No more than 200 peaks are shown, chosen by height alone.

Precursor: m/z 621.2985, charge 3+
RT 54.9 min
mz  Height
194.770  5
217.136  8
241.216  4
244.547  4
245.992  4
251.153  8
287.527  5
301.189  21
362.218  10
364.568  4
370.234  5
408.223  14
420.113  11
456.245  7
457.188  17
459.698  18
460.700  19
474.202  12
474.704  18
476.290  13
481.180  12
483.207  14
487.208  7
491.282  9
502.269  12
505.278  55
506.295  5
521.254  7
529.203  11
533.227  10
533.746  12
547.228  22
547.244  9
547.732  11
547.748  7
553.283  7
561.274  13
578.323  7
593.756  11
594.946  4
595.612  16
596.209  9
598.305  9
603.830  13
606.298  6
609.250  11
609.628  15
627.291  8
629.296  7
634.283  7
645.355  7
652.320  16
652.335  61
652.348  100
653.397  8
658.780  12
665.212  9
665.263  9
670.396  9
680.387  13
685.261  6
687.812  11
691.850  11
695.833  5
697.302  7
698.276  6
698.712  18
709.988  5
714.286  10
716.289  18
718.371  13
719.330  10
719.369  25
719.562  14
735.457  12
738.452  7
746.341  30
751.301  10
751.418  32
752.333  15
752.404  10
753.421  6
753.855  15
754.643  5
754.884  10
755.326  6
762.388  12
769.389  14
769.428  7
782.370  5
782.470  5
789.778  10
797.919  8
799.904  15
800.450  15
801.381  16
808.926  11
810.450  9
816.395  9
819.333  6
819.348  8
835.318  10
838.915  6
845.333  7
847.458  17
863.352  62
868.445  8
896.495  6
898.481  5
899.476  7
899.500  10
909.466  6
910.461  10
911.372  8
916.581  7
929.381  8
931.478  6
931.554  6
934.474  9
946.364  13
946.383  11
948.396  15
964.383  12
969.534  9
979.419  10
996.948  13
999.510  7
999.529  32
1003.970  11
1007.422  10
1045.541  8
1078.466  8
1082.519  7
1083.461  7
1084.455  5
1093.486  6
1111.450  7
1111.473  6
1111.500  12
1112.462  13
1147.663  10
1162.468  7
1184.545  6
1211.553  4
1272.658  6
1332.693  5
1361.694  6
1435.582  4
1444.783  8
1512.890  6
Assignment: DKNENDFTFVFGFPGK, 99%
Modifications: none
Calculated monoisotopic mass: 1860.8683 Da
Precursor mass error: +2.9 ppm
Bonds covered: 8 of 15
Observed mass: 1860.874 Da
Stretches of unproven order: D1-E4, N5-D6, G12-F13, P14-K16
Peak labels:
| m/z | ion |
|---|---|
| 301.189 | y3 |
| 505.278 | y5 |
| 652.348 | y6 |
| 751.418 | y7 |
| 898.481 | y8 |
| 999.529 | y9 |
| 487.208 | b4 |
| 716.289 | b6 |
| 863.352 | b7 |
| 964.383 | b8 |
| 1111.473 | b9 |
| 801.381 | y14-17(2+) |
| 698.276 | b6-18 |
| 845.333 | b7-18 |
| 946.383 | b8-18 |
| 547.228 | b9-18(2+) |
| 547.732 | b9-18(2+)+i |

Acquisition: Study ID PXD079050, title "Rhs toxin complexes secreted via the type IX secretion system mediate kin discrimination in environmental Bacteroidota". Organism: Chryseobacterium nematophagum. Sample details: material: culture supernatant (secreted proteins); time: overnight culture; extract: TCA precipitation. Peptides were generated by digestion with trypsin. Instrument | timsTOF HT.